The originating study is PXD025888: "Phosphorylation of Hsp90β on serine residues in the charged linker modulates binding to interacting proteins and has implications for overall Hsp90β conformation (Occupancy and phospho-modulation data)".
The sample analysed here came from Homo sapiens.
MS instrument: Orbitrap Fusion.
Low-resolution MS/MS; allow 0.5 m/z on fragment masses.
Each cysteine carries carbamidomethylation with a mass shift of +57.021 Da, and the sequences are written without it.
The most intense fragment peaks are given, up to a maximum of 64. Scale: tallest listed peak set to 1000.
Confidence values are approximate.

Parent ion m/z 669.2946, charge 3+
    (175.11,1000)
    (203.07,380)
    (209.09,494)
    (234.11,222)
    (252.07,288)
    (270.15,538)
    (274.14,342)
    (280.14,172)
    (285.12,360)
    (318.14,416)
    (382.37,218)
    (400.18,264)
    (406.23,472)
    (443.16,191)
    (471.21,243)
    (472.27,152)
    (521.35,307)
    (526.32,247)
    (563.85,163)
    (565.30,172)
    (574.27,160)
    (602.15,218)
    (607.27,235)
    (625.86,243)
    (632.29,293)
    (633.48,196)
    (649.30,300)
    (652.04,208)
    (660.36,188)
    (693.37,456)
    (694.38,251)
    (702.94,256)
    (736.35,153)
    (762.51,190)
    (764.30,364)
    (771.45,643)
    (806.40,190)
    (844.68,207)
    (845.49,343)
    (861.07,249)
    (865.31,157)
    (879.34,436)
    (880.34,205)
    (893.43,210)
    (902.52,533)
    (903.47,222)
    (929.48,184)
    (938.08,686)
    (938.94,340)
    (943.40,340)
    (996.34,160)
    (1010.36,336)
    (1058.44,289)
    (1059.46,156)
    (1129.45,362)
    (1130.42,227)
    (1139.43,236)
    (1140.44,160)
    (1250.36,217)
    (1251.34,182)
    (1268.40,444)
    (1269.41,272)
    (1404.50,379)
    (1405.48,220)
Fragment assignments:
270.15 → y2 +DK[+8.0142]
406.23 → y3 +K[+8.0142]
521.35 → y4 +D
649.30 → y5 +Q
764.30 → y6 +D
879.34 → y7 +D
1010.36 → y8 +M
1139.43 → y9 +E
1268.40 → y10 +E
1404.50 → y11 +K[+8.0142]
702.94 → y11++
771.45 → y12++ +H
844.68 → y13++ +F
902.52 → y14++ +D
938.08 → y15++ +A
203.07 → b2 +MA
318.14 → b3 +D
602.15 → b5 +FH
996.34 → b8 +K[+8.0142]EE
252.07 → y2-H2O
632.29 → y5-NH3
762.51 → y12-H2O++
893.43 → y14-H2O++
175.11 → a2
625.86 → y10-H2O++ or y15+++
880.34 → y7 isotope
1140.44 → y9 isotope
1269.41 → y10 isotope
1405.48 → y11 isotope
Putative IDs: {"MADFHK[+8.0142]EEMDDQDK[+8.0142]DK[+8.0142]": "99%"}
Calculated monoisotopic mass: 2004.8619 Da; Mass error: +0.0 ppm; Share of listed intensity explained: 55%; Protein match: Thyroid hormone receptor-associated protein 3 (THRAP3, Q9Y2W1); Protein positions: 422-437; Measured neutral mass: 2004.862 Da; Residues whose order the peaks leave open: D15-K16